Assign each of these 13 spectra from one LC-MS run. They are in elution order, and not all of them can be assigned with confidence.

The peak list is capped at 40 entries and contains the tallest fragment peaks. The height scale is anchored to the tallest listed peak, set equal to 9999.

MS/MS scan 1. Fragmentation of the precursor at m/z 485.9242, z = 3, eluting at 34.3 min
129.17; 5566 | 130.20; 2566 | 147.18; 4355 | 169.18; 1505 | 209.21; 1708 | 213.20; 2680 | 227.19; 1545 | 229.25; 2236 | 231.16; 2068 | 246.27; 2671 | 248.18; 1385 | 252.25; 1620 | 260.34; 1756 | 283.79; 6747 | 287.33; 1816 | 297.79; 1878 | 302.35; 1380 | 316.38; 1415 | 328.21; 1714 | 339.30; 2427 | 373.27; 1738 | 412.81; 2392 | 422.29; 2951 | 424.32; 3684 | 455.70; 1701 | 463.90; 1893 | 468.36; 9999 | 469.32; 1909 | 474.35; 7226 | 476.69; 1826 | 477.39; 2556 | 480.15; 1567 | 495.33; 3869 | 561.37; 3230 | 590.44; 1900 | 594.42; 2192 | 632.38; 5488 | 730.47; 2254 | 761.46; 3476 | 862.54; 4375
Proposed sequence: TK(+57.02)HAVTEASPMVK, tentative, 50%; alternatively (+57.02)-TKHAVTEASPMVK, doubtful, 15%; alternatively TKH(+57.02)AVTEASPMVK, doubtful, 10%
Peaks accounted for for the first candidate: 129.17 (y1-H2O); 147.18 (y1); 229.25 (y2-NH3); 246.27 (y2); 248.18 (b4++); 287.33 (b2); 297.79 (b5++); 339.30 (b6-H2O++); 412.81 (b7++); 424.32 (b3); 474.35 (y4); 477.39 (b4-H2O); 480.15 (precursor-H2O+++); 495.33 (b4); 561.37 (y5); 594.42 (b5); 632.38 (y6); 761.46 (y7); 862.54 (y8)

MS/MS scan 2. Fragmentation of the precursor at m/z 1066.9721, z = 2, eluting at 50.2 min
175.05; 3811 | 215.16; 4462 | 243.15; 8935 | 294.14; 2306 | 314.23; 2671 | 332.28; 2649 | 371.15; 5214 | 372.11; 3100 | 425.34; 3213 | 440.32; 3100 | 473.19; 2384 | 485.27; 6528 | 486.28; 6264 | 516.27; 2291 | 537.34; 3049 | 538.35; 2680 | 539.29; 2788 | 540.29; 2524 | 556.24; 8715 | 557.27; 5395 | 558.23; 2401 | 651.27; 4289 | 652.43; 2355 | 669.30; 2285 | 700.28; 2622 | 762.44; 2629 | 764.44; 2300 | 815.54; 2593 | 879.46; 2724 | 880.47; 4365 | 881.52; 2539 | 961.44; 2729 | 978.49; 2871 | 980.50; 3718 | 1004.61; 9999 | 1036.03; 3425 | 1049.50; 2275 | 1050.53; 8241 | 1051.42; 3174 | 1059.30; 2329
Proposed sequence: (+26.02)-SEQNAQGADEVVDLNNEM(+15.99)K, fairly confident, 90%
PTMs: an acetaldehyde adduct on the N-terminus and oxidation on M18 | Theoretical neutral mass: 2131.9328 Da | Share of listed intensity explained: 39% | Bond coverage: 10 of 18
Peaks accounted for: 215.16 (a2); 243.15 (b2); 294.14 (y2); 371.15 (b3); 485.27 (b4); 537.34 (y4); 539.29 (b5-NH3); 556.24 (b5); 651.27 (y5); 652.43 (y5 isotope); 764.44 (y6); 879.46 (y7); 961.44 (y8-NH3); 978.49 (y8)

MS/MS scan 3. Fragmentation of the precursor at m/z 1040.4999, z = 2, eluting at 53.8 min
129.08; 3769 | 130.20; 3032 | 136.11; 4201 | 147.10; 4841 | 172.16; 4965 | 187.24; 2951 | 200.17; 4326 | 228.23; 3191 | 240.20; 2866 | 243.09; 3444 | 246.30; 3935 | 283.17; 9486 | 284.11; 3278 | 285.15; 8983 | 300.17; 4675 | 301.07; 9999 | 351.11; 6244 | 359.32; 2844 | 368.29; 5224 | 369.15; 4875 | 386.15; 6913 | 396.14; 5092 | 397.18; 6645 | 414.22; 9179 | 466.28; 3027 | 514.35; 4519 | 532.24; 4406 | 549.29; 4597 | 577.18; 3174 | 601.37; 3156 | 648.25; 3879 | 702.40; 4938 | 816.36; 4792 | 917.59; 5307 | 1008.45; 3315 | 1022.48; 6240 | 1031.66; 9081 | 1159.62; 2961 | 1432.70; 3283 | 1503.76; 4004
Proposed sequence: Q(+0.98)GNLYAGDTQNTNTNQLVK, fairly confident, 95%
PTMs: deamidation on Q1 | Theoretical neutral mass: 2078.9869 Da | Share of listed intensity explained: 52% | Bond coverage: 13 of 18
Peaks accounted for: 129.08 (y1-H2O); 136.11 (imm. Y); 147.10 (y1); 187.24 (b2); 228.23 (y2-H2O); 246.30 (y2); 283.17 (b3-H2O); 301.07 (b3); 359.32 (y3); 396.14 (b4-H2O); 397.18 (b4-NH3); 414.22 (b4); 577.18 (b5); 601.37 (y5); 648.25 (b6); 702.40 (y6); 816.36 (y7); 917.59 (y8); 1159.62 (y10); 1432.70 (y13); 1503.76 (y14)

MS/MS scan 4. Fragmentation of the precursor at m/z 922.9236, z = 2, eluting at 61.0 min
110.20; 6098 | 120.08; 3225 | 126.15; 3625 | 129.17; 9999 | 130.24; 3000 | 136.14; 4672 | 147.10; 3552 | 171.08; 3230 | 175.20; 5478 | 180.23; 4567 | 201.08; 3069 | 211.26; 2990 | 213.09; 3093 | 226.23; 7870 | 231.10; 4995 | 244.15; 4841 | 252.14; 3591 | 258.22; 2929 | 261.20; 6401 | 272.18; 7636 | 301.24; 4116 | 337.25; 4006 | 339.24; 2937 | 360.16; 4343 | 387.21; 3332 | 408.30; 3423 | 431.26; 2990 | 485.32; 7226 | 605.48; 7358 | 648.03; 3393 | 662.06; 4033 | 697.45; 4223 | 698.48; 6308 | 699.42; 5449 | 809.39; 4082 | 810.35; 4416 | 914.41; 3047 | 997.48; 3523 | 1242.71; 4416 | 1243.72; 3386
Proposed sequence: no confident match

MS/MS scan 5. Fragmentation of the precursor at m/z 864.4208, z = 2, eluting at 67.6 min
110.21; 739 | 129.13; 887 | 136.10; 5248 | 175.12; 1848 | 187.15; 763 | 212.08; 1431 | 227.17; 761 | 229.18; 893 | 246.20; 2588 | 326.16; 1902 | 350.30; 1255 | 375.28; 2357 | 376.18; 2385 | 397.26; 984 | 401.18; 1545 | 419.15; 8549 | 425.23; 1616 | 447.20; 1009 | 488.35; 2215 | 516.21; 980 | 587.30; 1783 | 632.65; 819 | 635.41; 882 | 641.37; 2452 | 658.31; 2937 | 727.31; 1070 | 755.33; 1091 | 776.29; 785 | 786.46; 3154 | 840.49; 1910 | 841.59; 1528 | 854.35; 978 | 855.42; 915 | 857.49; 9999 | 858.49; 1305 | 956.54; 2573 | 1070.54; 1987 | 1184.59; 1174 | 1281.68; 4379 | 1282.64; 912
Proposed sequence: YD(-18.01)DAPNNVAQAVIEAR, tentative, 45%; alternatively YDD(-18.01)APNNVAQAVIEAR, tentative, 45%
Peaks accounted for for the first candidate: 175.12 (y1); 229.18 (y2-NH3); 246.20 (y2); 375.28 (y3); 376.18 (b3); 419.15 (a4); 447.20 (b4); 488.35 (y4); 516.21 (a5); 587.30 (y5); 658.31 (y6 or b6); 755.33 (b7-NH3); 786.46 (y7); 840.49 (y8-NH3); 854.35 (b8-NH3); 857.49 (y8); 858.49 (y8 isotope); 956.54 (y9); 1070.54 (y10 or b10); 1184.59 (y11); 1281.68 (y12); 1282.64 (y12 isotope)

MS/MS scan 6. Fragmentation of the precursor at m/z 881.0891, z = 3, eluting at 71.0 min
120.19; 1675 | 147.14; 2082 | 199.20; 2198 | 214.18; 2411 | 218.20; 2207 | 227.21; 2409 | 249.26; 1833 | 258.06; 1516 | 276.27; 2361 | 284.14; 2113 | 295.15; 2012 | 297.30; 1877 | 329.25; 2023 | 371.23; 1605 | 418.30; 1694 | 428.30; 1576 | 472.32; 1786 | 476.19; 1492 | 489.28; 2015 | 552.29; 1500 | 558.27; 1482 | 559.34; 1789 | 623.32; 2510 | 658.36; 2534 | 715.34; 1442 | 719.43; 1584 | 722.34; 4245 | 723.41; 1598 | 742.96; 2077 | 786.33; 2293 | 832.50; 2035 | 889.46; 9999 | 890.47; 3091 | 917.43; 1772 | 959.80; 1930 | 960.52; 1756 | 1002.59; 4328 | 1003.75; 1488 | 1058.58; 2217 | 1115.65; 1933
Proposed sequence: FM(+15.99)QEAVPEGTGAMSAIIGLDDASIAK with an M+3 precursor, fairly confident, 85%
PTMs: oxidation on M2 | Theoretical neutral mass: 2637.2666 Da | Share of listed intensity explained: 55% | Bond coverage: 13 of 25
Peaks accounted for: 120.19 (imm. F); 147.14 (y1); 218.20 (y2); 295.15 (b2); 418.30 (y4); 472.32 (y5-NH3); 489.28 (y5); 552.29 (b4); 623.32 (b5); 719.43 (y7); 722.34 (b6); 723.41 (b6 isotope); 832.50 (y8); 889.46 (y9); 890.47 (y9 isotope); 960.52 (b19++); 1002.59 (y10); 1003.75 (y10 isotope); 1115.65 (y11)

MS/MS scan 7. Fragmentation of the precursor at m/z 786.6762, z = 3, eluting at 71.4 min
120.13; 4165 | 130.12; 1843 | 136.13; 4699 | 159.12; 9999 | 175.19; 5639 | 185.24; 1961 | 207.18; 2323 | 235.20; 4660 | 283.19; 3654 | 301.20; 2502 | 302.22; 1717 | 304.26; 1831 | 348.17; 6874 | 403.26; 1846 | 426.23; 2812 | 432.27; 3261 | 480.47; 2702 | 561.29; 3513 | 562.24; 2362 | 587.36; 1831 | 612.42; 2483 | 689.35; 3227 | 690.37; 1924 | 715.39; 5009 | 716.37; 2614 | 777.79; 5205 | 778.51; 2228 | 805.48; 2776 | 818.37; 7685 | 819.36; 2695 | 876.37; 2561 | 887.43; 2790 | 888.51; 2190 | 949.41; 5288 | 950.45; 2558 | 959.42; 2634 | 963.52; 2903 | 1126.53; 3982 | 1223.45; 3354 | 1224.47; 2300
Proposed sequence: (+26.02)-IGEVHDGAATMDWMEQEQER, tentative, 60%
Peaks accounted for: 159.12 (imm. W); 175.19 (y1); 304.26 (y2); 403.26 (b8++); 432.27 (y3); 480.47 (b10-H2O++); 561.29 (y4); 612.42 (b12++); 689.35 (y5); 777.79 (y12++); 805.48 (b8); 818.37 (y6); 819.36 (y6 isotope); 876.37 (b9); 949.41 (y7); 950.45 (y7 isotope); 1223.45 (b12); 1224.47 (b12 isotope)

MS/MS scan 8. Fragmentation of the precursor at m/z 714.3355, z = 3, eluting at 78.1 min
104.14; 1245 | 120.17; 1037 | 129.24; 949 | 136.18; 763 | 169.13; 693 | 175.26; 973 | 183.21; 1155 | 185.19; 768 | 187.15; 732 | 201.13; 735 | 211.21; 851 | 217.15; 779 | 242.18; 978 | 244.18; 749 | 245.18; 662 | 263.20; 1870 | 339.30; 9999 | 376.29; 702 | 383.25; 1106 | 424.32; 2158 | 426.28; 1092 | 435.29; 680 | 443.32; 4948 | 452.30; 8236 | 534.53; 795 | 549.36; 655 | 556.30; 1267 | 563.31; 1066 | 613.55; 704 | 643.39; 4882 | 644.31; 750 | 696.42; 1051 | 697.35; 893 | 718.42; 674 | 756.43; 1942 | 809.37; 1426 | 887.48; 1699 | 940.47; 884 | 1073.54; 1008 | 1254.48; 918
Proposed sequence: (+42.01)-IHGLADC(+57.02)MQGEMISLPGNR, leaning, 70%
Peaks accounted for: 104.14 (imm. M); 175.26 (y1); 426.28 (y4-NH3); 443.32 (y4); 556.30 (y5); 563.31 (b10++); 643.39 (y6); 644.31 (y6 isotope); 756.43 (y7); 809.37 (b7); 887.48 (y8); 940.47 (b8); 1073.54 (y10); 1254.48 (b11)

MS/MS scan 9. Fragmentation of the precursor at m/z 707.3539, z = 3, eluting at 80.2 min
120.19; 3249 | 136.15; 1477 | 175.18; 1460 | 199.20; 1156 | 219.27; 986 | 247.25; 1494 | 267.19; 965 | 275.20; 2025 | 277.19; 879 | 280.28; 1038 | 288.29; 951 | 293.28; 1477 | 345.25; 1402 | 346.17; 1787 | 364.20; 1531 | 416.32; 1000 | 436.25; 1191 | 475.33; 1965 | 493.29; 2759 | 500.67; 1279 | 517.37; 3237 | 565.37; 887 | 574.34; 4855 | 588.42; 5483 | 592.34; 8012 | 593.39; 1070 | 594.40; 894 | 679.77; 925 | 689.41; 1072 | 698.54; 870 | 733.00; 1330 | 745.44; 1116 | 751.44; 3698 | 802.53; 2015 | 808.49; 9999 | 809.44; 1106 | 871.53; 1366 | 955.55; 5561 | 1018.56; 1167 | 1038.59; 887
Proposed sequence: (+42.01)-IHAEVPLSEM(+15.99)FGYATQLR, fairly confident, 90%
PTMs: acetylation on the N-terminus and oxidation on M10 | Theoretical neutral mass: 2119.0408 Da | Share of listed intensity explained: 83% | Bond coverage: 14 of 17
Peaks accounted for: 120.19 (imm. F); 136.15 (imm. Y); 175.18 (y1); 247.25 (b4++); 275.20 (b2-H2O); 288.29 (y2); 293.28 (b2); 345.25 (b6++); 346.17 (b3-H2O); 364.20 (b3); 416.32 (y3); 475.33 (b4-H2O); 493.29 (b4); 517.37 (y4); 574.34 (b5-H2O or b10-H2O++); 588.42 (y5); 592.34 (b5); 593.39 (b5 isotope); 689.41 (b6); 751.44 (y6); 802.53 (b7 or b14++); 808.49 (y7); 809.44 (y7 isotope); 871.53 (b8-H2O); 955.55 (y8); 1018.56 (b9)

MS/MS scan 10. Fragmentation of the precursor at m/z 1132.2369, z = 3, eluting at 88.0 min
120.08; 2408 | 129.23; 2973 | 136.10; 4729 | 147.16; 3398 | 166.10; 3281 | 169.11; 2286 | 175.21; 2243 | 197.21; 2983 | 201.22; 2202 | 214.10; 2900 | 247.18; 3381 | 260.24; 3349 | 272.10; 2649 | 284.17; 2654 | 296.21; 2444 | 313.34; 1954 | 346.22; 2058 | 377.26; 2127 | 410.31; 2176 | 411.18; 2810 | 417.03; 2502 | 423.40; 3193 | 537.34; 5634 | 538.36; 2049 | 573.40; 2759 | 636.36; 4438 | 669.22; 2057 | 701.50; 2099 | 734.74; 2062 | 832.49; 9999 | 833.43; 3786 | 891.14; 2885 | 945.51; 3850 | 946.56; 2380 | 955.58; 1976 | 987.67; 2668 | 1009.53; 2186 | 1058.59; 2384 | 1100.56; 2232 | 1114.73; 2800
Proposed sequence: not identified

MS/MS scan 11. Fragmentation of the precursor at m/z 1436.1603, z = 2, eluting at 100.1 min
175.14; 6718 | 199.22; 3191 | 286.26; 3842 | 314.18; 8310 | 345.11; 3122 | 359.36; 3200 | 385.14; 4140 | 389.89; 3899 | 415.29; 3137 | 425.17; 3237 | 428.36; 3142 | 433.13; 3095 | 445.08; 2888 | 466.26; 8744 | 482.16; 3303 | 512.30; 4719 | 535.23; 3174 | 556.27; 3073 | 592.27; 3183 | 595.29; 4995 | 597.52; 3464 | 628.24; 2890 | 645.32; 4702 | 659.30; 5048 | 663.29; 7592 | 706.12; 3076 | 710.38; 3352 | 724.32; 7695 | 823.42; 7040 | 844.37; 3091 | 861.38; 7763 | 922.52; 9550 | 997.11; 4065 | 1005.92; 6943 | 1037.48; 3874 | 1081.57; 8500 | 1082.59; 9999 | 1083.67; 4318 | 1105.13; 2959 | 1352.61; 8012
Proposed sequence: AW(+3.99)QSDAPTPESPFTPFADVVEEYQR, fairly confident, 85%
PTMs: oxidation to kynurenine on W2 | Theoretical neutral mass: 2870.3035 Da | Share of listed intensity explained: 47% | Bond coverage: 11 of 24
Peaks accounted for: 175.14 (y1); 466.26 (y3); 592.27 (b5); 595.29 (y4); 645.32 (b6-H2O); 663.29 (b6); 724.32 (y5); 823.42 (y6); 844.37 (b8-NH3); 861.38 (b8); 922.52 (y7); 1005.92 (y17++); 1037.48 (y8); 1105.13 (y19++); 1352.61 (y11)

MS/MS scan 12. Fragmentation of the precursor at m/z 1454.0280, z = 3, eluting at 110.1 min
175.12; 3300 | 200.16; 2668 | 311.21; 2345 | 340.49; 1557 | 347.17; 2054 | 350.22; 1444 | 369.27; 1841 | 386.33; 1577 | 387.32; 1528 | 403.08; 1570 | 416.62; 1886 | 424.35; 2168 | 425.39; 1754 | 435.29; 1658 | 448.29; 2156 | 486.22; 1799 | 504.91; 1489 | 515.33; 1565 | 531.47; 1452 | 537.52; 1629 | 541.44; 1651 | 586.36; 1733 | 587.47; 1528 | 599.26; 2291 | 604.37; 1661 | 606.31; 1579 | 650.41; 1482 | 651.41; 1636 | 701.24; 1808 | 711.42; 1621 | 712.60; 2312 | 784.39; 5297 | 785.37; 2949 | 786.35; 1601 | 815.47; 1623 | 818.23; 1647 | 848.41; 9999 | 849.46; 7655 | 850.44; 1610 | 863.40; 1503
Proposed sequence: unassigned

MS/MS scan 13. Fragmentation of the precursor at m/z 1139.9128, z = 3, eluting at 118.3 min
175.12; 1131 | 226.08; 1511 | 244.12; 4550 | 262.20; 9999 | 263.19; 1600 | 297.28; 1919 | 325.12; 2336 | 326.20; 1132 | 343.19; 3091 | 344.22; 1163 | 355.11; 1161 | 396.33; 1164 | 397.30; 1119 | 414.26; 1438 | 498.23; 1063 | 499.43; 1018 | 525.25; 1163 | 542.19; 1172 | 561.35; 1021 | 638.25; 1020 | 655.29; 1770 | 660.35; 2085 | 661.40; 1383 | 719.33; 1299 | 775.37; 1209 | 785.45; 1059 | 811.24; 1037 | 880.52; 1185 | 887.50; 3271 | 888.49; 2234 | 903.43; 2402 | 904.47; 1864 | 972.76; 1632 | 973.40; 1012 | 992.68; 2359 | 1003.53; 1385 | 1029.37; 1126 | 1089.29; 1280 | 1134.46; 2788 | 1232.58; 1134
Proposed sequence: ENVAQLFNVLLGDSHGLNIETLDKDVALDSR with a sodium ion in place of a proton (+21.982 Da) (unlocalised), fairly confident, 90%
Peaks accounted for: 175.12 (y1); 226.08 (b2-H2O); 244.12 (b2); 262.20 (y2); 325.12 (b3-H2O); 343.19 (b3); 414.26 (b4); 525.25 (b5-NH3); 542.19 (b5); 561.35 (y5); 638.25 (b6-NH3); 655.29 (b6); 660.35 (y6); 775.37 (y7); 785.45 (b7-NH3); 903.43 (y8); 972.76 (b18++); 1029.37 (b19++); 1089.29 (y20++); 1232.58 (y11)

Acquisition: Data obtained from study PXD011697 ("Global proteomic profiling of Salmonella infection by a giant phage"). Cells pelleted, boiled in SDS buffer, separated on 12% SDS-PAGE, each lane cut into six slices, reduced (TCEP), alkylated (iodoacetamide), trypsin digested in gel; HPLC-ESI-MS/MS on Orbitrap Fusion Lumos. Conditions of this sample: organism: Salmonella enterica serovar Typhimurium; material: cells; medium: M9CA medium with glucose. For digestion, trypsin was used. Measured on Orbitrap Fusion Lumos. Expect fragment mass errors of up to 0.5 m/z.